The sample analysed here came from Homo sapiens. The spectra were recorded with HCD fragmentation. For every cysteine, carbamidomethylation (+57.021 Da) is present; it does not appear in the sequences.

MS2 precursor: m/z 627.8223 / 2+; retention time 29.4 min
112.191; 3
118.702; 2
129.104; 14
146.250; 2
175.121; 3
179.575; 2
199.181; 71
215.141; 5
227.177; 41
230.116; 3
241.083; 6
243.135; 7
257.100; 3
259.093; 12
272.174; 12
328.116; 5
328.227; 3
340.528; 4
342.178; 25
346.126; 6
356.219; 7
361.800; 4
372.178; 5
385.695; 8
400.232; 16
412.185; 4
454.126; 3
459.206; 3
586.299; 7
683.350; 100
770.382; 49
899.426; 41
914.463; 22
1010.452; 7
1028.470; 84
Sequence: LLEESPGEQPR
Match probability: 0.99
Mass error: +3.9 ppm
Backbone bonds with an ion: 8 of 10
Protein match: Bone morphogenetic protein 15 (BMP15, O95972)
Residues: 48-58
Neutral mass: 1253.630 Da
Residues the ladder does not order: G7-E8
Matched peaks:
683.350 y_6
1028.470 y_9
199.181 a_2
770.382 y_7
899.426 y_8
227.177 b_2
342.178 y_6^2
400.232 y_3
259.093 int. EE
272.174 y_2
385.695 y_7^2
586.299 y_5
356.219 b_3
1010.452 y_9-18
243.135 int. LE
241.083 int. EE-18
346.126 int. EES
328.116 int. EES-18
372.178 int. LEE
215.141 int. LE-28
412.185 int. PGEQ
328.227 a_3
175.121 y_1